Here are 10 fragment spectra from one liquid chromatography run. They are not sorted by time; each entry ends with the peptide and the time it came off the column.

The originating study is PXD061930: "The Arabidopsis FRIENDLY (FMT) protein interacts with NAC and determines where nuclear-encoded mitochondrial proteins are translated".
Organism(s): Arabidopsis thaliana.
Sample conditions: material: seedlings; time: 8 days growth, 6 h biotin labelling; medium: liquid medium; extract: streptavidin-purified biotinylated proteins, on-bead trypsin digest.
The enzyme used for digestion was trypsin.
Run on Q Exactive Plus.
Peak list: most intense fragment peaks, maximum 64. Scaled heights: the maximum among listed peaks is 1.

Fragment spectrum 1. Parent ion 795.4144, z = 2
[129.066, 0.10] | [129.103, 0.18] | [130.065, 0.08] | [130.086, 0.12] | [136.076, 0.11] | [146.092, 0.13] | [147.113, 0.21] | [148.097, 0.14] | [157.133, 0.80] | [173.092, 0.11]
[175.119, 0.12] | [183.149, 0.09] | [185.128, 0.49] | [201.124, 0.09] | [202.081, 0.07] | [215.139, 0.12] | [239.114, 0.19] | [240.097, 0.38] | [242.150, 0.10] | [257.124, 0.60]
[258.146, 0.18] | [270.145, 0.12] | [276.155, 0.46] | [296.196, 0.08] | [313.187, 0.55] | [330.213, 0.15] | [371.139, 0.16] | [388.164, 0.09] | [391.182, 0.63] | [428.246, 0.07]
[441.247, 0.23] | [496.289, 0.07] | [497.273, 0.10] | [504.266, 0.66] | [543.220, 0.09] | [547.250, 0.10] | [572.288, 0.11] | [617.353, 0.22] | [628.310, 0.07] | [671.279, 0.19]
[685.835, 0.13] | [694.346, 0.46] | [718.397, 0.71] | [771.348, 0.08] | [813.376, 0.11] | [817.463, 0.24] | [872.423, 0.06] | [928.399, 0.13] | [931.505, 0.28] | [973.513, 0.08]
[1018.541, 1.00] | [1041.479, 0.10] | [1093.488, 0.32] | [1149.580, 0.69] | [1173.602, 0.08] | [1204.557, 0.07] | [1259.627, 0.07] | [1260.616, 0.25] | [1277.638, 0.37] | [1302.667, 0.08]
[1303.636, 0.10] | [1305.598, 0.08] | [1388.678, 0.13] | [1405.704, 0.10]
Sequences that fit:
1. AIQQMSNVTIIDEK (very high)
Fragment matches: 147.113 is y1 +K, 276.155 is y2 +E, 391.182 is y3 +D, 504.266 is y4 +I, 617.353 is y5 +I, 718.397 is y6 +T, 817.463 is y7 +V, 931.505 is y8 +N, 1018.541 is y9 +S, 1149.580 is y10 +M, 1277.638 is y11 +Q, 1405.704 is y12 +Q, 185.128 is b2 +AI, 313.187 is b3 +Q, 441.247 is b4 +Q, 572.288 is b5 +M, 872.423 is b8 +SNV, 129.103 is y1-H2O, 130.086 is y1-NH3, 258.146 is y2-H2O, 1259.627 is y11-H2O, 1260.616 is y11-NH3, 1388.678 is y12-NH3, 694.346 is y12-H2O²⁺, 157.133 is a2, 201.124 is int VT, 202.081 is int SN, 215.139 is int TI, 242.150 is int IQ, 257.124 is int QQ, 388.164 is int QQM, 428.246 is int NVTI
Recorded at 88.8 min

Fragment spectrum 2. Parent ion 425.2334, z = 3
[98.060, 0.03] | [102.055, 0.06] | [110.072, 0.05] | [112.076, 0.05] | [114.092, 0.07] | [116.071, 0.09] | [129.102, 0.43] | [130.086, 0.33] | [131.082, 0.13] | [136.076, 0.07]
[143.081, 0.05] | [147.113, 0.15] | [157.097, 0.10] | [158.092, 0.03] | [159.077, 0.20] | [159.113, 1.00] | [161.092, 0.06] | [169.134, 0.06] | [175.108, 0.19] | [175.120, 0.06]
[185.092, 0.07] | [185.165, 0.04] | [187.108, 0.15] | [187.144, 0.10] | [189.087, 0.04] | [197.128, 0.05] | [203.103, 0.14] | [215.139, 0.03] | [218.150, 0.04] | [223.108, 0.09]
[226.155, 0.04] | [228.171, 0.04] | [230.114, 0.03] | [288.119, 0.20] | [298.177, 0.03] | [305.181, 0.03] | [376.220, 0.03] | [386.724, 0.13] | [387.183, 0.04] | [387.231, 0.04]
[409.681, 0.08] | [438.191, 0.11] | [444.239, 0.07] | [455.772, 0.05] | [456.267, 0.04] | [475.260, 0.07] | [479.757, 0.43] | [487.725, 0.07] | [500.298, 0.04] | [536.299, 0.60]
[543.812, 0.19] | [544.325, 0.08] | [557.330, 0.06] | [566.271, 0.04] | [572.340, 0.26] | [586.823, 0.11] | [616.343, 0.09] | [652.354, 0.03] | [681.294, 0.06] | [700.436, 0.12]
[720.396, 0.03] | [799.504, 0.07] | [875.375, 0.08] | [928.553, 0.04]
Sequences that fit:
1. TTLADRPVSASR (very high)
Fragment matches: 175.120 is y1 +R, 616.343 is y6, 386.724 is y7²⁺ +R, 444.239 is y8²⁺ +D, 479.757 is y9²⁺ +A, 536.299 is y10²⁺ +L, 586.823 is y11²⁺ +T, 203.103 is b2 +TT, 158.092 is y1-NH3, 185.092 is b2-H2O, 298.177 is b3-H2O, 175.108 is a2
Probable second peptide in the scan: SVSAEVKPVASAK (3+, m/z 424.91): 147.113 is y1, 187.108 is b2, 218.150 is y2, 305.181 is y3, 376.220 is y4, 572.340 is y6, 700.436 is y7, 799.504 is y8, 928.553 is y9
Recorded at 39.3 min

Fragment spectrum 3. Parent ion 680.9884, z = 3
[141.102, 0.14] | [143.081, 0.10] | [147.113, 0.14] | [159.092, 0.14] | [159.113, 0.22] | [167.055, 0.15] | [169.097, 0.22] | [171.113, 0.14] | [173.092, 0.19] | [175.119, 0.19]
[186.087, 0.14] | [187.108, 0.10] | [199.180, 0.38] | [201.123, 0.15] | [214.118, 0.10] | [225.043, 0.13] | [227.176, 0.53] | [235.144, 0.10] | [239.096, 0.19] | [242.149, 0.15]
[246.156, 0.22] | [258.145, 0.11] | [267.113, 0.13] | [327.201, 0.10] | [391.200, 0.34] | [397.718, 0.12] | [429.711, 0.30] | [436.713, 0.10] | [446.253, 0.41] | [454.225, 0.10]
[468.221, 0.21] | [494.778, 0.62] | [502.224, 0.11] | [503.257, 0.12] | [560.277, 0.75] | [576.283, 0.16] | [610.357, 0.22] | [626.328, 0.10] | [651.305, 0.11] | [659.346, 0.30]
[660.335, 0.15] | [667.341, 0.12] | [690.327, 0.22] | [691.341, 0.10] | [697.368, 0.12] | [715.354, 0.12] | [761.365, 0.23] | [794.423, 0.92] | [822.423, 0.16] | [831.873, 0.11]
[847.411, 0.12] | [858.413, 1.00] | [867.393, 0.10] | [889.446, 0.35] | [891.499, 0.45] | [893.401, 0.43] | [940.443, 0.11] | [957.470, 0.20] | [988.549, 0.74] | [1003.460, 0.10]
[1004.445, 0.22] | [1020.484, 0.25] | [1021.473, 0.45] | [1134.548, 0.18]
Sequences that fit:
1. LDKEFQQMYPANANPM(ox)K (very high)
Fragment matches: 147.113 is y1 +K, 391.200 is y3 +PM(ox), 576.283 is y5 +AN, 690.327 is y6 +N, 761.365 is y7 +A, 858.413 is y8 +P, 429.711 is y8²⁺, 1021.473 is y9 +Y, 889.446 is b7, 1020.484 is b8 +M, 327.201 is y3-CH4SO, 626.328 is y6-CH4SO, 697.368 is y7-CH4SO, 1004.445 is y9-NH3, 436.713 is b7-NH3²⁺, 1003.460 is b8-NH3, 502.224 is b8-NH3²⁺, 201.123 is a2, 468.221 is int PANAN
Recorded at 81.5 min

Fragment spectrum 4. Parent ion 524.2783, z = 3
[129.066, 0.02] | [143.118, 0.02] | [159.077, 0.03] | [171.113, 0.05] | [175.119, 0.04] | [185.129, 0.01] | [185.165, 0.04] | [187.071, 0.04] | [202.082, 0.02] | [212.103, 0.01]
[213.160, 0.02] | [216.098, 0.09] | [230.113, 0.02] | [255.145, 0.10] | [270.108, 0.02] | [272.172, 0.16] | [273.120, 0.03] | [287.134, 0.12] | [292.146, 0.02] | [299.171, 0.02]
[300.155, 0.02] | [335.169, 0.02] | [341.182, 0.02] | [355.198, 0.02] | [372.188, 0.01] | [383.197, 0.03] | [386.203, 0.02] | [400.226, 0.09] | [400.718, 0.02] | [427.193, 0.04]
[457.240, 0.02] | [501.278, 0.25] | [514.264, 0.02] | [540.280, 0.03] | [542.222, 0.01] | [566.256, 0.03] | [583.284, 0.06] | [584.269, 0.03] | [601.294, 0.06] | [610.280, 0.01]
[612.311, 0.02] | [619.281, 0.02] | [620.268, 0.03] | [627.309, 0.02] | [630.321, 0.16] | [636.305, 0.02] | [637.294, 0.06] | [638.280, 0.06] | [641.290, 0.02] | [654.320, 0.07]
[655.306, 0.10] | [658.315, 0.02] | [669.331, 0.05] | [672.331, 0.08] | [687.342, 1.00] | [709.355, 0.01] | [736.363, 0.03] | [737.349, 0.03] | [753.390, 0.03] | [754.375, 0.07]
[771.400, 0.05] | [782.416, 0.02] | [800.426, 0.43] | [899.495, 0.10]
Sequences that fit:
1. TNALNSAVLGETQPR (very high)
Fragment matches: 175.119 is y1 +R, 272.172 is y2 +P, 501.278 is y4 +TQ, 630.321 is y5 +E, 687.342 is y6 +G, 800.426 is y7 +L, 400.718 is y7²⁺, 899.495 is y8 +V, 216.098 is b2 +TN, 287.134 is b3 +A, 514.264 is b5 +LN, 601.294 is b6 +S, 672.331 is b7 +A, 771.400 is b8 +V, 255.145 is y2-NH3, 612.311 is y5-H2O, 669.331 is y6-H2O, 335.169 is y6-H2O²⁺, 782.416 is y7-H2O, 270.108 is b3-NH3, 383.197 is b4-NH3, 583.284 is b6-H2O, 584.269 is b6-NH3, 654.320 is b7-H2O, 655.306 is b7-NH3, 753.390 is b8-H2O, 754.375 is b8-NH3, 143.118 is int AV-CO, 159.077 is int SA, 171.113 is int AV, 185.129 is int AL, 185.165 is int VL-CO, 187.071 is int GE, 202.082 is int NS, 212.103 is int TQ-H2O, 213.160 is int VL, 230.113 is int TQ, 273.120 is int NSA, 299.171 is int NAL, 300.155 is int LGE, 372.188 is int NSAV, 386.203 is int ALNS
Recorded at 81.4 min

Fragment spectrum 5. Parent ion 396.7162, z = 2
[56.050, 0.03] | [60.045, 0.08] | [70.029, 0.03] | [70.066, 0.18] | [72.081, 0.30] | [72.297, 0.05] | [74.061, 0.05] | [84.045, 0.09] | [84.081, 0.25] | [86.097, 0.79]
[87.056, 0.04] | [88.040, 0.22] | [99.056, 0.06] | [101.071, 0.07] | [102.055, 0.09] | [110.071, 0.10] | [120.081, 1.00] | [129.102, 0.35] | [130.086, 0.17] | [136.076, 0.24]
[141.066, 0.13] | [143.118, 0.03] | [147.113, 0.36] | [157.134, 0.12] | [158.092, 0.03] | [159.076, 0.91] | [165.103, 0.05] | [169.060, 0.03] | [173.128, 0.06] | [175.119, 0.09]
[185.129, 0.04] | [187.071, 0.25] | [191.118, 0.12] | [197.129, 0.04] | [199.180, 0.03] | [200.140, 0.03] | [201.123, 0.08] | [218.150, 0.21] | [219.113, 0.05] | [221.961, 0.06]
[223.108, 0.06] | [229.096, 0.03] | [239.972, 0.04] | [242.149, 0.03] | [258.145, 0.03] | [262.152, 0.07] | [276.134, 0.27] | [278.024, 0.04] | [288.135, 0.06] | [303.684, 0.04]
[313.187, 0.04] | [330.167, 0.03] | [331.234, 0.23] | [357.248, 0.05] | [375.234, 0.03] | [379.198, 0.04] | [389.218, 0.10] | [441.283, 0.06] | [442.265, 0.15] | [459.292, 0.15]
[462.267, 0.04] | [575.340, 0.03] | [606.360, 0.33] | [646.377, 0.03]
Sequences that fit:
1. DAFQLAK (very high)
Fragment matches: 147.113 is y1 +K, 218.150 is y2 +A, 331.234 is y3 +L, 459.292 is y4 +Q, 606.360 is y5 +F, 303.684 is y5²⁺, 187.071 is b2 +DA, 129.102 is y1-H2O, 130.086 is y1-NH3, 200.140 is y2-H2O, 201.123 is y2-NH3, 441.283 is y4-H2O, 442.265 is y4-NH3, 169.060 is b2-H2O, 88.040 is a1, 159.076 is a2, 157.134 is int LA-CO, 185.129 is int LA, 191.118 is int AF-CO, 219.113 is int AF, 242.149 is int QL, 276.134 is int FQ, 313.187 is int QLA, 389.218 is int FQL, 84.045 is Imm-Q-NH3, 84.081 is Imm-K-NH3, 86.097 is Imm-L/I, 101.071 is Imm-Q, 120.081 is Imm-F
Recorded at 64.1 min

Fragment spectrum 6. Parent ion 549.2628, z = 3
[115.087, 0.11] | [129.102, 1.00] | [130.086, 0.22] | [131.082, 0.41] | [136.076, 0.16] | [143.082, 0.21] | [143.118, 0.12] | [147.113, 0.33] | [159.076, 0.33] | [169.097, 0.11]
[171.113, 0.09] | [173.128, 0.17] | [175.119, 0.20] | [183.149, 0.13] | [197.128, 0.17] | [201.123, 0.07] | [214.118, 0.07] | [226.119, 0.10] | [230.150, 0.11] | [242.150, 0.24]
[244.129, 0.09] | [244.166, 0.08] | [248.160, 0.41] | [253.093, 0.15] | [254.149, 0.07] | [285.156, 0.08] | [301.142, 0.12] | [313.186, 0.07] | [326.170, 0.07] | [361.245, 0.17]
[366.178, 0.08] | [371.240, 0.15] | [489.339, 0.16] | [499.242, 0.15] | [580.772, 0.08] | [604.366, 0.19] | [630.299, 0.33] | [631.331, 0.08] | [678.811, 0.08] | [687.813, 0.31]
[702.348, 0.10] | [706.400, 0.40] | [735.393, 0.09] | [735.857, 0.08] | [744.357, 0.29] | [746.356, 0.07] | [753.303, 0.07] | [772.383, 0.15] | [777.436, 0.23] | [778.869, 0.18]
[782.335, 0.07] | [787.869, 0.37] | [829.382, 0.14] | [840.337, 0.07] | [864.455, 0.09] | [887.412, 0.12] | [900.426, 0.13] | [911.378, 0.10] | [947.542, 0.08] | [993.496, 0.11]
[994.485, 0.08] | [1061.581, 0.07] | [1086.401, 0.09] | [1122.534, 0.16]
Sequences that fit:
1. ASLDHEEEMDKITK (very high)
Fragment matches: 147.113 is y1 +K, 248.160 is y2 +T, 361.245 is y3 +I, 489.339 is y4 +K, 604.366 is y5 +D, 864.455 is y7 +EM, 993.496 is y8 +E, 1122.534 is y9 +E, 630.299 is y10²⁺ +H, 687.813 is y11²⁺ +D, 744.357 is y12²⁺ +L, 787.869 is y13²⁺ +S, 159.076 is b2 +AS, 782.335 is b7, 911.378 is b8 +E, 129.102 is y1-H2O, 130.086 is y1-NH3, 230.150 is y2-H2O, 678.811 is y11-H2O²⁺, 778.869 is y13-H2O²⁺, 254.149 is b3-H2O, 131.082 is a2, 244.166 is a3, 173.128 is int SL-CO, 201.123 is int SL, 244.129 is int DK, 253.093 is int DH, 366.178 is int LDH
Recorded at 61.3 min

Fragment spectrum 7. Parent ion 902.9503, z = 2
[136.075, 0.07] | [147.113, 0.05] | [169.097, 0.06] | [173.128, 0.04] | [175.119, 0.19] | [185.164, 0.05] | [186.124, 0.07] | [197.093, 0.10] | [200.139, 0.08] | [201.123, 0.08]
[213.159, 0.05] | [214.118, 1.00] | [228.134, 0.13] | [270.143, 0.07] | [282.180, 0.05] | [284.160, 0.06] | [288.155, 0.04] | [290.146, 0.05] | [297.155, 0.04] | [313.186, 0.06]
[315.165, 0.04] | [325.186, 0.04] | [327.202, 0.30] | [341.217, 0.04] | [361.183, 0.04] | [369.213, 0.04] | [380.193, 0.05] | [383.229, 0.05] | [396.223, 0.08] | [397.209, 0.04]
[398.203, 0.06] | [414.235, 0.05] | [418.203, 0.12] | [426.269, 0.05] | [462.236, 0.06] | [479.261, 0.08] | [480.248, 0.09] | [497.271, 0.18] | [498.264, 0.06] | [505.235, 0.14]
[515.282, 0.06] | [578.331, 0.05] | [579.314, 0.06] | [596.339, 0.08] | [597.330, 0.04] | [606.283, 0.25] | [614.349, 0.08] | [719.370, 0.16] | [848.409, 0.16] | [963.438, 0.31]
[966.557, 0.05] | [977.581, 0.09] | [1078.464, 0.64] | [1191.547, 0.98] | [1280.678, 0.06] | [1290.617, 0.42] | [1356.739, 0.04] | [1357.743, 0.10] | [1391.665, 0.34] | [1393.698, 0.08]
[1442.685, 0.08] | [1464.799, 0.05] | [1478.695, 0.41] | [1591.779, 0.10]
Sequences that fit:
1. VNLSTVLDDEITSGADR (very high)
Fragment matches: 175.119 is y1 +R, 290.146 is y2 +D, 361.183 is y3 +A, 418.203 is y4 +G, 505.235 is y5 +S, 606.283 is y6 +T, 719.370 is y7 +I, 848.409 is y8 +E, 963.438 is y9 +D, 1078.464 is y10 +D, 1191.547 is y11 +L, 1290.617 is y12 +V, 1391.665 is y13 +T, 1478.695 is y14 +S, 1591.779 is y15 +L, 214.118 is b2 +VN, 327.202 is b3 +L, 414.235 is b4 +S, 515.282 is b5 +T, 614.349 is b6 +V, 197.093 is b2-NH3, 396.223 is b4-H2O, 397.209 is b4-NH3, 497.271 is b5-H2O, 596.339 is b6-H2O, 597.330 is b6-NH3, 186.124 is a2, 173.128 is int LS-CO, 185.164 is int VL-CO, 200.139 is int NL-CO, 201.123 is int LS, 213.159 is int VL, 228.134 is int NL, 270.143 is int STV-H2O, 288.155 is int STV, 297.155 is int NLS-H2O, 315.165 is int NLS
Recorded at 125.8 min

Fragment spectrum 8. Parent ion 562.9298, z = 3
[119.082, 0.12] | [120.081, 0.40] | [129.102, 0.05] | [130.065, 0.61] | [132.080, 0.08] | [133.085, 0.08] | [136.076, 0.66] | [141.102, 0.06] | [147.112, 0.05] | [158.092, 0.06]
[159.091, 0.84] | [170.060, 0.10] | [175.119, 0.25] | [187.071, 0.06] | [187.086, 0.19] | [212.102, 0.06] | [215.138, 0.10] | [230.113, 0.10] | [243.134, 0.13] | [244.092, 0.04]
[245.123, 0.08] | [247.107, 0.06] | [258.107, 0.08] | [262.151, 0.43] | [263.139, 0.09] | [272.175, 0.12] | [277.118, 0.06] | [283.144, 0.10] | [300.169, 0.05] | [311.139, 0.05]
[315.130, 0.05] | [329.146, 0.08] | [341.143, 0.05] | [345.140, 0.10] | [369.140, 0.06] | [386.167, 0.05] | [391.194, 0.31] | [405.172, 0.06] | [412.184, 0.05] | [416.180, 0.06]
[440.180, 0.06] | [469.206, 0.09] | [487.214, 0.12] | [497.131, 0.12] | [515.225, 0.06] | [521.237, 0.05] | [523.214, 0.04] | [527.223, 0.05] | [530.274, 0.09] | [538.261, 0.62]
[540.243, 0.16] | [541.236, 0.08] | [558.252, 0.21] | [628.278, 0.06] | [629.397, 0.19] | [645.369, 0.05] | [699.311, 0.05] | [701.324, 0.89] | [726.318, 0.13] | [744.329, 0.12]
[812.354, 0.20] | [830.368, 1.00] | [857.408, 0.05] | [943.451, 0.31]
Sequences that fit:
1. TQDAAAWLEYFESR (very high)
Fragment matches: 175.119 is y1 +R, 262.151 is y2 +S, 391.194 is y3 +E, 538.261 is y4 +F, 701.324 is y5 +Y, 830.368 is y6 +E, 943.451 is y7 +L, 230.113 is b2 +TQ, 345.140 is b3 +D, 416.180 is b4 +A, 487.214 is b5 +A, 558.252 is b6 +A, 744.329 is b7 +W, 857.408 is b8 +L, 158.092 is y1-NH3, 245.123 is y2-NH3, 521.237 is y4-NH3, 812.354 is y6-H2O, 212.102 is b2-H2O, 469.206 is b5-H2O, 540.243 is b6-H2O, 726.318 is b7-H2O, 187.071 is int DA, 215.138 is int LE-CO, 243.134 is int LE, 244.092 is int QD, 258.107 is int DAA, 272.175 is int WL-CO, 277.118 is int FE, 283.144 is int YF-CO, 300.169 is int WL, 311.139 is int YF, 315.130 is int QDA, 329.146 is int DAAA, 386.167 is int QDAA, 440.180 is int EYF, 120.081 is Imm-F, 136.076 is Imm-Y, 159.091 is Imm-W
Recorded at 135.5 min

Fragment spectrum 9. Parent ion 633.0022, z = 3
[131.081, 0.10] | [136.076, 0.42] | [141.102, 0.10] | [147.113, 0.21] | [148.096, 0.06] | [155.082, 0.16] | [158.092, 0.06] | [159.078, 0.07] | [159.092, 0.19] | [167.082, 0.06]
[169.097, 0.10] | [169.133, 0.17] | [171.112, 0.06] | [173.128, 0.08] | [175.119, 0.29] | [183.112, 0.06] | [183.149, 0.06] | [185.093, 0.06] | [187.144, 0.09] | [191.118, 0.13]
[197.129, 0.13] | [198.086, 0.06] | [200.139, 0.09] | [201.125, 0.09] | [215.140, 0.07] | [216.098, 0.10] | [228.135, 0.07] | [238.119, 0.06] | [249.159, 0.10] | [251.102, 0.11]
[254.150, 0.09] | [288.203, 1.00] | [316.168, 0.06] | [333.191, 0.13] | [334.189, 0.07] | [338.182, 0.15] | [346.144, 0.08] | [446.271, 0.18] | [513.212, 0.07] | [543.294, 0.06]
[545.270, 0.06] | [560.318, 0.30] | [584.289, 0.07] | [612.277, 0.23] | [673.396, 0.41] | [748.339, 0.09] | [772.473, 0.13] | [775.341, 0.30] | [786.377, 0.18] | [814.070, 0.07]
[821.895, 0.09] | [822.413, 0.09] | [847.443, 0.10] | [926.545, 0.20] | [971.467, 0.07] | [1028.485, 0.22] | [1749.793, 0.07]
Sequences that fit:
1. DYPHVYPVGPVLNLTGR (very high)
Fragment matches: 175.119 is y1 +R, 333.191 is y3 +TG, 446.271 is y4 +L, 560.318 is y5 +N, 673.396 is y6 +L, 772.473 is y7 +V, 926.545 is y9 +GP, 513.212 is b4, 612.277 is b5 +V, 775.341 is b6 +Y, 971.467 is b8 +PV, 1028.485 is b9 +G, 158.092 is y1-NH3, 316.168 is y3-NH3, 543.294 is y5-NH3, 251.102 is a2, 584.289 is a5, 131.081 is int TG-CO, 155.082 is int GP, 159.078 is int TG, 169.133 is int PV-CO, 187.144 is int LT-CO, 197.129 is int PV, 200.139 is int LN-CO, 215.140 is int LT, 228.135 is int LN, 254.150 is int PVG, 334.189 is int PHV, 136.076 is Imm-Y
Recorded at 122.8 min

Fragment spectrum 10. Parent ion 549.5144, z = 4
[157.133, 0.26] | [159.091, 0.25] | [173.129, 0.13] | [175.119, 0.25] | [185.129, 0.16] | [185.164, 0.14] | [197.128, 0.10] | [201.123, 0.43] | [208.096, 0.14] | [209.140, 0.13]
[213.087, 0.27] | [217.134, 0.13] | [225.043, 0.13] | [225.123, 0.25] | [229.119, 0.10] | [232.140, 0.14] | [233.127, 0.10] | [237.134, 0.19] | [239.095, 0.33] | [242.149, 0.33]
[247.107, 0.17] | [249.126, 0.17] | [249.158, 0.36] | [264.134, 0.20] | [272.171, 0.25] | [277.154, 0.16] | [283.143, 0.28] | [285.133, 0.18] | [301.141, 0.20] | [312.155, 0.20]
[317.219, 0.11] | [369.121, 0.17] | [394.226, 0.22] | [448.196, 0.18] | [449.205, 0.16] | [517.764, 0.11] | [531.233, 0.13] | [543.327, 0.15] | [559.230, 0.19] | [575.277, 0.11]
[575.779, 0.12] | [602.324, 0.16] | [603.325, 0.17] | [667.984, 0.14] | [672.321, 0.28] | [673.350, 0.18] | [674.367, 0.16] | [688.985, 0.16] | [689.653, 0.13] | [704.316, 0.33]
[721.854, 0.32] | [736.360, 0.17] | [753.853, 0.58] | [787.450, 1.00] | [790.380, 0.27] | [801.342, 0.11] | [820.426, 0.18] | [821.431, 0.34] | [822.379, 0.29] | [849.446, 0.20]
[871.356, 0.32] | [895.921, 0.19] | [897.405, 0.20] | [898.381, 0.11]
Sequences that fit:
1. LQYFHVEEDRNWNM(ox)GIK (very high)
Fragment matches: 317.219 is y3 +GIK, 517.764 is y8²⁺, 575.277 is y9²⁺ +D, 704.316 is y11²⁺ +EE, 753.853 is y12²⁺ +V, 822.379 is y13²⁺ +H, 895.921 is y14²⁺ +F, 242.149 is b2 +LQ, 721.854 is y12-CH4SO²⁺, 790.380 is y13-CH4SO²⁺, 225.123 is b2-NH3, 672.321 is b5-NH3, 448.196 is int YFH, 159.091 is Imm-W, 575.779 is y9²⁺+i
Recorded at 103.1 min